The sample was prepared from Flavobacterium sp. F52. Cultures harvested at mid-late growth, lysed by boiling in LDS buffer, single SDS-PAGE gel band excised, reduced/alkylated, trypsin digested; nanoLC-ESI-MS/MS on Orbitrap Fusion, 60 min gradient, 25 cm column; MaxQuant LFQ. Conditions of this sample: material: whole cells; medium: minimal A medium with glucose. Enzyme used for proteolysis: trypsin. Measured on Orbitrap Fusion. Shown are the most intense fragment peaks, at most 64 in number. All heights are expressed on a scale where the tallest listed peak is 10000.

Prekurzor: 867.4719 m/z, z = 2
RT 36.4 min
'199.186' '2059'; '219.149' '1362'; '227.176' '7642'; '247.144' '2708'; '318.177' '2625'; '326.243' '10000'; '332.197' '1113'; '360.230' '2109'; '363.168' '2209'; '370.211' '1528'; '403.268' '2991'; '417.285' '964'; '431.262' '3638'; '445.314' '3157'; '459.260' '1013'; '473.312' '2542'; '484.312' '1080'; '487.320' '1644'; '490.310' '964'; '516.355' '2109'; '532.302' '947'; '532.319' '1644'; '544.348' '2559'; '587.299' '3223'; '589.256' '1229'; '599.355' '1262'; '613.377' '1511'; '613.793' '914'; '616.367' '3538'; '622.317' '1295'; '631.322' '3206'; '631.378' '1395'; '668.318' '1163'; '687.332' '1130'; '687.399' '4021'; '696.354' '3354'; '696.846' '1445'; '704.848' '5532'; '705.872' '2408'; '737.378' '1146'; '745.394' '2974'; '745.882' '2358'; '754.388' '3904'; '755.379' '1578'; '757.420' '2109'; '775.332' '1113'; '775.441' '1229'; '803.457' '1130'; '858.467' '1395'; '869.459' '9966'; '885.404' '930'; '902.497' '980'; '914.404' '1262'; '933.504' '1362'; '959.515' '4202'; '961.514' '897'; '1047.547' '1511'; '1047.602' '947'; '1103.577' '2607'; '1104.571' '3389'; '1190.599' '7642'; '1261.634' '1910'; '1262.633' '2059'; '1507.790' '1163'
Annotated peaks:
487.320: y4
616.367: y5 +E
687.399: y6 +A
902.497: y8 +TN
959.515: y9 +G
1103.577: y11 +GS
1190.599: y12 +S
1261.634: y13 +A
631.322: y13++
704.848: y14++ +F
1507.790: y15 +V
754.388: y15++
227.176: b2 +II
326.243: b3 +V
473.312: b4 +F
544.348: b5 +A
631.378: b6 +S
775.441: b8 +GS
933.504: b10 +GT
1047.547: b11 +N
622.317: y13-H2O++
745.394: y15-H2O++
745.882: y15-NH3++
613.377: b6-H2O
757.420: b8-H2O
445.314: a4
516.355: a5
858.467: precursor-H2O++
219.149: int(VF-CO)
247.144: int(VF)
360.230: int(IVF)
363.168: int(FASG)
431.262: int(IVFA)
1262.633: y13 M+1
Peptide call: IIVFASGSGTNAENIIK, 99%
Modified residues: none | Elemental formula: C77H128N20O25 | Precursor error: -3.9 ppm | Bonds covered: 11 of 16 | Source protein: Phosphoribosylglycinamide formyltransferase (purN, A0A444W2G6) | Measured neutral mass: 1732.929 Da